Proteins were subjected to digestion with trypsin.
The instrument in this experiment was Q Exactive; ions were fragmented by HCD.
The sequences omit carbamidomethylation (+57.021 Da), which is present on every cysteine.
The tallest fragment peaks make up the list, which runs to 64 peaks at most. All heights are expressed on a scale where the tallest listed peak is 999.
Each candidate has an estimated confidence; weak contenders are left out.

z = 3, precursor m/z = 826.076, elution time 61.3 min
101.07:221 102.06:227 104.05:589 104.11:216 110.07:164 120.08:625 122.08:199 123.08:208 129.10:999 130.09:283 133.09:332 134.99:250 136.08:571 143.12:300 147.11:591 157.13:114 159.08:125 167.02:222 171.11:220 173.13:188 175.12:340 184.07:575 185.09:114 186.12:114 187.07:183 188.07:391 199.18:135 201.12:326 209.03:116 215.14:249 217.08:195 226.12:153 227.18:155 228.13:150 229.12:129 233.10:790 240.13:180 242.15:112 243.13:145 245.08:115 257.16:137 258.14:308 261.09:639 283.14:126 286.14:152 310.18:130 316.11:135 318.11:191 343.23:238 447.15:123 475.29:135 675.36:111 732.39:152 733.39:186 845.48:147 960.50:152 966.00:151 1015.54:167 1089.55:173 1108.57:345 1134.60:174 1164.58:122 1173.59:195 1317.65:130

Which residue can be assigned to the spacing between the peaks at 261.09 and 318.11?
Gap 57.02: glycine (G), residue mass 57.02.

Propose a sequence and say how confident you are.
{"MEGEVDELKKDIEDLEQSLQK": "high"}

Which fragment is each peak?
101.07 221 Imm-Q
102.06 227 Imm-E
104.05 589 Imm-M
104.11 216 none
110.07 164 none
120.08 625 none
122.08 199 none
123.08 208 none
129.10 999 y1-H2O
130.09 283 y1-NH3
133.09 332 none
134.99 250 none
136.08 571 none
143.12 300 none
147.11 591 y1
157.13 114 none
159.08 125 none
167.02 222 none
171.11 220 none
173.13 188 none
175.12 340 none
184.07 575 none
185.09 114 none
186.12 114 none
187.07 183 none
188.07 391 none
199.18 135 none
201.12 326 none
209.03 116 none
215.14 249 none
217.08 195 none
226.12 153 none
227.18 155 none
228.13 150 none
229.12 129 none
233.10 790 a2
240.13 180 none
242.15 112 none
243.13 145 none
245.08 115 none
257.16 137 y2-H2O
258.14 308 y2-NH3
261.09 639 b2
283.14 126 none
286.14 152 GEV internal
310.18 130 none
316.11 135 EGE internal
318.11 191 b3
343.23 238 none
447.15 123 b4
475.29 135 y4
675.36 111 none
732.39 152 y6
733.39 186 none
845.48 147 y7
960.50 152 y8
966.00 151 y16++
1015.54 167 y17++
1089.55 173 y9
1108.57 345 y19++
1134.60 174 none
1164.58 122 y20-NH3++
1173.59 195 none
1317.65 130 y11

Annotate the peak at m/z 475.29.
m/z 475.29, ion y4, the last 4 residues (SLQK), charge 1+.

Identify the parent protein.
Paramyosin (A0A1I8JI03), residues 969 to 989; it is shared, with other genes numbering 3.

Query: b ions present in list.
b2, b3 and b4.